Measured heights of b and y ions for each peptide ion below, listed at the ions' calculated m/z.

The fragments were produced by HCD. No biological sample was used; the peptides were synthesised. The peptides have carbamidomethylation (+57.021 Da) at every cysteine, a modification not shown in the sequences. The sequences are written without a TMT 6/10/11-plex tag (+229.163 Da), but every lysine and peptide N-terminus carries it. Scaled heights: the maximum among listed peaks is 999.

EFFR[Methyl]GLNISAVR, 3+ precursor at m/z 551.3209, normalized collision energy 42
175.119 999 y1
274.187 60 y2
345.224 100 y3
359.213 290 b1
412.237 80 b4(2+)
432.257 440 y4
440.748 50 b5(2+)
497.290 80 b6(2+)
506.281 430 b2
545.341 270 y5
554.311 689 b7(2+)
573.841 60 y10(2+)
610.853 210 b8(2+)
647.375 200 y11(2+)
653.350 240 b3
654.369 679 b9(2+)
659.383 350 y6
689.888 250 b10(2+)
772.468 110 y7
829.489 490 y8
1307.731 30 b9

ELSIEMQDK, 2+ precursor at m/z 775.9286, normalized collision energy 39
359.213 549 b1
376.276 999 y1
472.297 280 b2
491.303 100 y2
559.329 430 b3
619.361 120 y3
672.413 190 b4
750.402 140 y4
801.456 320 b5
879.444 120 y5
932.496 90 b6
1060.555 50 b7
1079.560 80 y7
1175.582 110 b8
1192.645 60 y8

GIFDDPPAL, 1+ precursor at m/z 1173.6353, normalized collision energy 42
203.139 30 y2
287.192 999 b1
300.192 240 y3
397.245 150 y4
400.276 460 b2
547.344 120 b3
662.371 460 b4
777.398 320 b5
874.451 20 b6

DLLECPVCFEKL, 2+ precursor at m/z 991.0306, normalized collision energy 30
345.197 500 b1
458.281 480 b2
489.360 330 y2
571.365 649 b3
618.402 150 y3
641.330 50 y8(2+)
700.408 919 b4
765.471 190 y4
860.439 689 b5
925.501 999 y5
1024.570 70 y6
1056.560 210 b7
1121.623 839 y7
1216.590 90 b8
1281.653 519 y8
1363.659 50 b9
1410.696 350 y9
1523.780 180 y10
1636.864 80 y11

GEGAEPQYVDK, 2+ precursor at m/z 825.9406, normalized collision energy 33
287.192 80 b1
376.276 909 y1
416.234 220 b2
473.256 110 b3
489.777 20 y6(2+)
491.303 280 y2
544.293 290 b4
590.371 160 y3
673.335 999 b5
753.434 160 y4
770.388 30 b6
881.493 50 y5
898.447 180 b7
978.546 819 y6
1061.510 170 b8
1107.588 90 y7
1160.578 130 b9
1178.625 20 y8
1235.647 140 y9
1275.605 390 b10
1364.690 20 y10

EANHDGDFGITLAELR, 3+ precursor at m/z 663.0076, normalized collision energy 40
175.119 270 y1
288.203 370 y2
341.180 230 b4(2+)
359.213 150 b1
398.693 460 b5(2+)
417.246 40 y3
427.204 200 b6(2+)
430.250 240 b2
484.717 689 b7(2+)
488.283 130 y4
544.293 999 b3
558.251 50 b8(2+)
586.762 240 b9(2+)
601.367 130 y5
643.304 20 b10(2+)
681.352 60 b4
702.414 320 y6
796.379 40 b5
815.499 80 y7
853.400 10 b6
872.520 230 y8
968.427 40 b7
1019.588 170 y9
1134.615 40 y10
1172.517 20 b9
1191.637 90 y11
1306.664 40 y12

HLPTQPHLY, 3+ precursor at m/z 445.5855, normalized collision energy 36
182.081 50 y1
184.118 70 b1(2+)
240.660 20 b2(2+)
289.187 10 b3(2+)
295.165 30 y2
339.710 30 b4(2+)
367.229 999 b1
403.740 20 b5(2+)
428.222 10 y7(2+)
432.224 90 y3
480.313 539 b2
529.277 170 y4
657.336 10 y5
678.414 50 b4
758.383 30 y6
806.472 80 b5
855.436 40 y7

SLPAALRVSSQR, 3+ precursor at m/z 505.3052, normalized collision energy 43
175.119 629 y1
303.178 60 y2
317.202 410 b1
366.709 20 y6(2+)
390.210 110 y3
423.251 30 y7(2+)
430.286 999 b2
458.770 20 y8(2+)
469.803 130 b7(2+)
477.242 290 y4
494.288 30 y9(2+)
519.337 20 b8(2+)
527.339 80 b3
542.815 260 y10(2+)
562.853 20 b9(2+)
576.310 370 y5
598.376 519 b4
606.369 70 b10(2+)
669.413 380 b5
670.398 210 b11(2+)
782.497 80 b6

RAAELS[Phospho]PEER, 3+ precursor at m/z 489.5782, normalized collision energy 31
175.119 769 y1
193.639 80 b1(2+)
264.676 80 b3(2+)
265.632 140 y4(2+)
304.162 799 y2
329.198 829 b4(2+)
385.740 240 b5(2+)
433.204 70 y3
530.257 999 y4
582.287 120 b8(2+)
646.808 40 b9(2+)
657.388 80 b4

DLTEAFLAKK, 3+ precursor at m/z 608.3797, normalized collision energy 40
345.197 999 b1
367.270 90 y2(2+)
376.276 589 y1
402.789 180 y3(2+)
458.281 350 b2
532.865 160 y5(2+)
559.329 280 b3
568.384 280 y6(2+)
632.905 170 y7(2+)
683.429 270 y8(2+)
688.371 679 b4
724.432 180 b9(2+)
733.534 170 y2
739.971 270 y9(2+)
759.409 719 b5
804.571 390 y3
906.477 549 b6
917.655 230 y4
1019.561 320 b7
1064.723 160 y5
1090.598 230 b8
1135.760 130 y6
1264.803 70 y7
1365.851 40 y8

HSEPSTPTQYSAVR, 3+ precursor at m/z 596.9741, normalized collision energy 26
175.119 140 y1
292.156 80 b3(2+)
340.682 310 b4(2+)
367.229 50 b1
384.198 130 b5(2+)
432.257 130 y4
434.722 110 b6(2+)
454.261 30 b2
461.243 999 y8(2+)
511.767 130 y9(2+)
533.772 50 b8(2+)
583.304 609 b3
595.320 250 y5
597.801 70 b9(2+)
603.809 210 y11(2+)
723.378 220 y6
767.389 110 b5
824.426 220 y7
868.436 509 b6
921.479 749 y8
1022.527 40 y9
1109.559 30 y10